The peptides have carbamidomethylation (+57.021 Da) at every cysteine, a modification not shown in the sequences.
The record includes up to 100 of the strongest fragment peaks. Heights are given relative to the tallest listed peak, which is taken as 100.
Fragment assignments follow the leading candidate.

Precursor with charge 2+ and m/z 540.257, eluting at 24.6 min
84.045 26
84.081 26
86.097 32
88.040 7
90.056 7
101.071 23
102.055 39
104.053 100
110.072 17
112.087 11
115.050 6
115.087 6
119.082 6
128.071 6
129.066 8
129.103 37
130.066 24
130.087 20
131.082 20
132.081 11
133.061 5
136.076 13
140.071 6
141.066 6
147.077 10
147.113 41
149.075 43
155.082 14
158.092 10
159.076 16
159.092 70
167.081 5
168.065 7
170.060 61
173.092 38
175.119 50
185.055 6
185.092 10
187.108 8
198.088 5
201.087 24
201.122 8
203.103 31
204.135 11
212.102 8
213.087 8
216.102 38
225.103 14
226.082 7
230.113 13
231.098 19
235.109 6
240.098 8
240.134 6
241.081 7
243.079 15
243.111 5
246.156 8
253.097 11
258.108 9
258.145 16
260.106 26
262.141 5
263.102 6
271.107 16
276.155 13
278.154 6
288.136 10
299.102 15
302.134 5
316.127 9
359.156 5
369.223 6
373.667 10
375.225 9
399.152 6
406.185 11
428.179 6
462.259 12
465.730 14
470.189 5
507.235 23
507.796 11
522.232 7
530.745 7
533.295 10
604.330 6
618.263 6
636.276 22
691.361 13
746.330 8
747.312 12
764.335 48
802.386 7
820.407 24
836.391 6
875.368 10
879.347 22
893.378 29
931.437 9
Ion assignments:
mz,ion
147.11,y1
276.16,y2
375.23,y3
462.26,y4
533.30,y5
604.33,y6
691.36,y7
820.41,y8
260.11,b2
618.26,b6
129.10,y1-H2O
130.09,y1-NH3
258.15,y2-H2O
802.39,y8-H2O
931.44,y9-NH3
465.73,y9-H2O++
243.08,b2-NH3
212.10,internal SAA-H2O
230.11,internal SAA
359.16,internal ESAA
84.05,imm E-H2O
84.08,imm K-NH3
101.07,imm Q
102.06,imm E
104.05,imm M
Plausible peptides:
  MQESAASVEK (very high, 99%)
Formula: C43H74N12O18S
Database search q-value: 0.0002
Observed mass: 1078.499 Da

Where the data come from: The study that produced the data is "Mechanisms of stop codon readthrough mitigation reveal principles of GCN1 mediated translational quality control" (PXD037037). Species in the dataset: Caenorhabditis elegans and Homo sapiens. The peptides come from proteins digested with trypsin. Measured on Q Exactive HF (HCD).